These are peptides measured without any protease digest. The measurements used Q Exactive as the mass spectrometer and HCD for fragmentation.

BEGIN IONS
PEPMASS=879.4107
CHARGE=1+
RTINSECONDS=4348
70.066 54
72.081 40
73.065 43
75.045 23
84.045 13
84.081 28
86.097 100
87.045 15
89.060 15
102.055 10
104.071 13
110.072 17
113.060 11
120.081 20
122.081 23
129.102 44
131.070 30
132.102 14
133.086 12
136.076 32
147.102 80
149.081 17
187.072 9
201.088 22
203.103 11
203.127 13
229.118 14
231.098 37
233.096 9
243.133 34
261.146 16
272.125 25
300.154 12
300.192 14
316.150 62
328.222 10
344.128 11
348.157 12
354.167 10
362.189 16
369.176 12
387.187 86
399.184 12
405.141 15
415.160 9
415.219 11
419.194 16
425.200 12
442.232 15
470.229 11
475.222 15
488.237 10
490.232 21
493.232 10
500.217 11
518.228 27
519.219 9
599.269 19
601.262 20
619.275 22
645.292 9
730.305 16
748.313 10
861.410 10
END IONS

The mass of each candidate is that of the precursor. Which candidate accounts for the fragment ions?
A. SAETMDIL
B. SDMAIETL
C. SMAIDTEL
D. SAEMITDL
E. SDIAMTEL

Option E.

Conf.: near certain
Matched peaks:
* 84.045 = imm(E-H2O)
* 86.097 = imm(L/I)
* 102.055 = imm(E)
* 132.102 = y1
* 243.133 = y2-H2O
* 261.146 = y2
* 300.154 = DIA internal
* 316.150 = b3
* 362.189 = y3
* 369.176 = b4-H2O
* 387.187 = b4
* 475.222 = y4-H2O
* 490.232 = a5
* 493.232 = y4
* 500.217 = b5-H2O
* 518.228 = b5
* 601.262 = b6-H2O
* 619.275 = b6
* 730.305 = b7-H2O
* 748.313 = b7
* 861.410 = precursor-H2O